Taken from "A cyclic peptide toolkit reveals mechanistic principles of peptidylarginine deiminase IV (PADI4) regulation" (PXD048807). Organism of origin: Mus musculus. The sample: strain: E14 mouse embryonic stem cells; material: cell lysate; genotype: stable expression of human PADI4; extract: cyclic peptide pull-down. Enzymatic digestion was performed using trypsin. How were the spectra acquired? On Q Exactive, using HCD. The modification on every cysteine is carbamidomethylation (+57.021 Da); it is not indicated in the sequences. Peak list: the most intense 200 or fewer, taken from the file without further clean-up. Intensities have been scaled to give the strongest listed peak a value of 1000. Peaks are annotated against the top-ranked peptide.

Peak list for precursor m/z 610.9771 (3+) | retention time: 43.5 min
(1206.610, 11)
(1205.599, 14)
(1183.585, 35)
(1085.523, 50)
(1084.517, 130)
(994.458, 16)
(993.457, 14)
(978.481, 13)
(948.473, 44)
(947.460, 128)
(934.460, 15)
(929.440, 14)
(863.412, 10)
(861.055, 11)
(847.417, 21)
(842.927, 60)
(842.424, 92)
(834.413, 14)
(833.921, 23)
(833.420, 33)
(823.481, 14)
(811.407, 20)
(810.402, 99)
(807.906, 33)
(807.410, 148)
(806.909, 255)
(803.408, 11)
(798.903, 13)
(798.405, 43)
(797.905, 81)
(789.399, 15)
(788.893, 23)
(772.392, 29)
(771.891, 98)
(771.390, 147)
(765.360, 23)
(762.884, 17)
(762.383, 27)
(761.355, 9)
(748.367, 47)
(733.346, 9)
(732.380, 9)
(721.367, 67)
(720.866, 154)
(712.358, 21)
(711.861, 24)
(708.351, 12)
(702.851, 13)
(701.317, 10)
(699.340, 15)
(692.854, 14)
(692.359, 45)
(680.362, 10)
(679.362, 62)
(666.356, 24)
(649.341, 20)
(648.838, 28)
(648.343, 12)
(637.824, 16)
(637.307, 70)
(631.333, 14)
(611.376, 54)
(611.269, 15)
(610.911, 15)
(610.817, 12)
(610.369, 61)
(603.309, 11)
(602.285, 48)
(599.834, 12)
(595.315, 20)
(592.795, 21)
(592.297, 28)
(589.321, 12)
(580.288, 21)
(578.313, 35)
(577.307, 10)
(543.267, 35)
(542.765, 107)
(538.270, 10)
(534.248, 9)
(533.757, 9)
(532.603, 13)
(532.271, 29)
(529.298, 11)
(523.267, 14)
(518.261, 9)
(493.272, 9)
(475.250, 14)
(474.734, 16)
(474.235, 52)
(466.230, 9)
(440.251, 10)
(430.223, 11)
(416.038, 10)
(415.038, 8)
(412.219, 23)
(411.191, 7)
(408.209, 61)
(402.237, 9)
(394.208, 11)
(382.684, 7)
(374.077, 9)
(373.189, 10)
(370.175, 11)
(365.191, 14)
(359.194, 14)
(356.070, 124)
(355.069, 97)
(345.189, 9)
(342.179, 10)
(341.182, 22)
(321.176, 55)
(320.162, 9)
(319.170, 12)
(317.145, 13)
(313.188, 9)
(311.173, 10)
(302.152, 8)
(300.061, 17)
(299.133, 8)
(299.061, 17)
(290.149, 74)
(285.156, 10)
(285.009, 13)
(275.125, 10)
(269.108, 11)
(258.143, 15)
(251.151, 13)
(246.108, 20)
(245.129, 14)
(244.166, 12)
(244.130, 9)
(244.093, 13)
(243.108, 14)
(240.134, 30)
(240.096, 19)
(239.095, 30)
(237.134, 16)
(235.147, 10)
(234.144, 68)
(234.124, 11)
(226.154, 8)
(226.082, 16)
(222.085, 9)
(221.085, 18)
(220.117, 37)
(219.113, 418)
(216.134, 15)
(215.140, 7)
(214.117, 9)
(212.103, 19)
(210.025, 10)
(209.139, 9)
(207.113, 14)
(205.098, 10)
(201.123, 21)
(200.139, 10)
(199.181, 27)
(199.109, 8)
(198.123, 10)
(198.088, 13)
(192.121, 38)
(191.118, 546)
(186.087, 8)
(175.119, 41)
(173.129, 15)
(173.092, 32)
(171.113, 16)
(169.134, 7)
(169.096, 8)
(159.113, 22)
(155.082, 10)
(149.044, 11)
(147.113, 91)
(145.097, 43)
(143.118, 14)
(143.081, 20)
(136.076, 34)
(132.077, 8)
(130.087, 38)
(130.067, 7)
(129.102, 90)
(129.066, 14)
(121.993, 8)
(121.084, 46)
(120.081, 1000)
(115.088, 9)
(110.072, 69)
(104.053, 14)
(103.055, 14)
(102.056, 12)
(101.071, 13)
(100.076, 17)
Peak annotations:
* 147.11 = y(1)
* 234.14 = y(2)
* 321.18 = y(3)
* 408.21 = y(4)
* 578.31 = y(6)
* 679.36 = y(7)
* 810.40 = y(8)
* 947.46 = y(9)
* 474.24 = y(9)²⁺
* 1084.52 = y(10)
* 542.77 = y(10)²⁺
* 1183.59 = y(11)
* 592.30 = y(11)²⁺
* 648.84 = y(12)²⁺
* 692.36 = y(13)²⁺
* 720.87 = y(14)²⁺
* 771.39 = y(15)²⁺
* 806.91 = y(16)²⁺
* 842.42 = y(17)²⁺
* 219.11 = b(2)
* 290.15 = b(3)
* 129.10 = y(1)-H2O
* 130.09 = y(1)-NH3
* 216.13 = y(2)-H2O
* 533.76 = y(10)-H2O²⁺
* 534.25 = y(10)-NH3²⁺
* 711.86 = y(14)-H2O²⁺
* 762.38 = y(15)-H2O²⁺
* 797.91 = y(16)-H2O²⁺
* 833.42 = y(17)-H2O²⁺
* 373.19 = b(4)-H2O
* 191.12 = a(2)
* 115.09 = internal AA-CO
* 143.08 = internal AA
* 143.12 = internal GL-CO
* 145.10 = internal AT-CO
* 155.08 = internal AT-H2O
* 171.11 = internal GL
* 173.09 = internal AT
* 173.13 = internal SL-CO
* 201.12 = internal SL
* 209.14 = internal VH-CO
* 237.13 = internal VH
* 240.13 = internal GSL-H2O
* 244.13 = internal AAT
* 246.11 = internal TGS
* 258.14 = internal GSL
* 269.11 = internal HM
* 275.13 = internal HH
* 317.15 = internal ATGS
* 359.19 = internal TGSL
* 104.05 = M immonium
* 110.07 = H immonium
* 120.08 = F immonium
* 121.08 = F immonium 13C
* 192.12 = a(2) 13C
* 220.12 = b(2) 13C
* 235.15 = y(2) 13C
* 474.73 = y(9)²⁺ 13C
* 543.27 = y(10)²⁺ 13C
* 592.80 = y(11)²⁺ 13C
* 649.34 = y(12)²⁺ 13C
* 680.36 = y(7) 13C
* 712.36 = y(14)-H2O²⁺ 13C
* 721.37 = y(14)²⁺ 13C
* 762.88 = y(15)-H2O²⁺ 13C
* 771.89 = y(15)²⁺ 13C
* 772.39 = y(15)²⁺ 13C2
* 798.41 = y(16)-H2O²⁺ 13C
* 798.90 = y(16)-H2O²⁺ 13C2
* 807.41 = y(16)²⁺ 13C
* 807.91 = y(16)²⁺ 13C2
* 811.41 = y(8) 13C
* 833.92 = y(17)-H2O²⁺ 13C
* 842.93 = y(17)²⁺ 13C
* 1085.52 = y(10) 13C
ID: FAATGSLVHHMTGLSSSK (prob. 99%)
Modifications: none; Chemical formula: C79H127N23O25S; Precursor mass error: +0.0 ppm; Intensity explained: 73%; Bond coverage: 16 of 17; Protein: Polymerase delta-interacting protein 3 (Poldip3, Q8BG81); Residues: 201-218; Protein's organism: Mus musculus; Measured neutral mass: 1829.909 Da; Residues whose order the peaks leave open: G13-L14